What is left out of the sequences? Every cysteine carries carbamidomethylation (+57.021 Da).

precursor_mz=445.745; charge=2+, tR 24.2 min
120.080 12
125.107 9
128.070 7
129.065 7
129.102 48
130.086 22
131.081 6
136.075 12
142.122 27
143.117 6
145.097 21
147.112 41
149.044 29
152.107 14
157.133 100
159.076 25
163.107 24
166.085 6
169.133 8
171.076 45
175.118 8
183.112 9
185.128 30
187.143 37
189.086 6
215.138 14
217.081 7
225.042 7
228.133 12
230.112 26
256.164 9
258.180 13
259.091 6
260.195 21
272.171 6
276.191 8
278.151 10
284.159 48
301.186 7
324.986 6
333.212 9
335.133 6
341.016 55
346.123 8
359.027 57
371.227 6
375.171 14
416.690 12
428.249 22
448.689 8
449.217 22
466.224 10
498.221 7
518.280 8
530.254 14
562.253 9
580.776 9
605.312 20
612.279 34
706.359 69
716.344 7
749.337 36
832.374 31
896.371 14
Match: ALTSEEIK - 99%
Mods: none; Calculated mass: 889.4757 Da; Explained intensity: 31%; Bond coverage: 5 of 7; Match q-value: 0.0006; Species: Mus musculus
Peaks accounted for: 129.10 y1-H2O+; 130.09 y1-NH3+; 147.11 y1+; 157.13 a2+; 185.13 b2+; 258.18 a3+; 260.20 y2+; 346.12 int SEE; 371.23 y3-H2O+; 518.28 y4+; 605.31 y5+; 706.36 y6+
Likely interfering peptide: LTGAVM(+15.99)HYGNMK (3+, m/z 446.55): 215.14 b2+; 278.15 y2+; 449.22 y4+; 612.28 y5+; 749.34 y6+; 896.37 y7+

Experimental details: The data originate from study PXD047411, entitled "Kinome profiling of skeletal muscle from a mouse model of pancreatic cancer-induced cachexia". Taxon: Mus musculus. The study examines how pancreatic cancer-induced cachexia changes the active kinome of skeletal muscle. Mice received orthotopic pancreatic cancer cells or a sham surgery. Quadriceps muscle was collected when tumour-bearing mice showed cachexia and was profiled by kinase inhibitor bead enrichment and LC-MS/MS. Experimental condition: strain: C57BL/6J; material: quadriceps muscle; extract: multiplexed kinase inhibitor bead enrichment. Peptides were generated by digestion with trypsin. Spectra were recorded on Q Exactive HF using HCD fragmentation.